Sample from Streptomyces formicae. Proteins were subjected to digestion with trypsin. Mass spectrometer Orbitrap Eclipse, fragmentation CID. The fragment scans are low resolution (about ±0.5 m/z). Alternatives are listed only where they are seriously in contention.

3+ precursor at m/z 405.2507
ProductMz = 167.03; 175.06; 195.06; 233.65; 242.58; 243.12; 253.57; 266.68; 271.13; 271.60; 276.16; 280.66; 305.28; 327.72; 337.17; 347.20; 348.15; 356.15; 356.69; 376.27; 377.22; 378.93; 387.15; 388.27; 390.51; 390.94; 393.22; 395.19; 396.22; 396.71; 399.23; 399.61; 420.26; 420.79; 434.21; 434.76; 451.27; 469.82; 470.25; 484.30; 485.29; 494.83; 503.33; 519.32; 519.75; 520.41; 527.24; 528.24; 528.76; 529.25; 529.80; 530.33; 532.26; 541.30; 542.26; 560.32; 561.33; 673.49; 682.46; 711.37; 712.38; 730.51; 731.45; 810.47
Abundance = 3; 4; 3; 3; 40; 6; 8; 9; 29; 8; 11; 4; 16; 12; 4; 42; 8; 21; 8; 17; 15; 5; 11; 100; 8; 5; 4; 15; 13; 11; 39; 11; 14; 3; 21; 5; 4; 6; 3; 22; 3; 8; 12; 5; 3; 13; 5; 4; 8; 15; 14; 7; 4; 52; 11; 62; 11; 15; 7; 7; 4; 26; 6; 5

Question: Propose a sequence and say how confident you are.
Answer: (tmtpro)-VVGLGHATR
Confidence: 0.99
Also possible: none

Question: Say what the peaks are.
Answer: 175.06: y_1, 242.58: y_4²⁺, 271.13: y_5²⁺ or y_8³⁺, 276.16: y_2, 327.72: y_6²⁺, 347.20: y_3, 356.15: y_7²⁺, 376.27: a_1, 399.23: precursor-H2O³⁺, 434.21: b_6²⁺, 469.82: b_7²⁺, 484.30: y_4, 503.33: b_2, 520.41: b_8²⁺, 541.30: y_5, 542.26: y_5+i, 560.32: b_3, 561.33: b_3+i, 673.49: b_4, 711.37: y_7, 712.38: y_7+i, 730.51: b_5, 731.45: b_5+i, 810.47: y_8

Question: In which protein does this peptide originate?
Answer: Enoyl-CoA hydratase family protein (J4032_10270, A0ABY3WH17), residues 167 to 175; the same sequence is also encoded elsewhere (other genes: 1).

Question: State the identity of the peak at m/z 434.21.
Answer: The ion b_6²⁺ accounts for m/z 434.21: the first 6 residues (VVGLGH), charge 2+.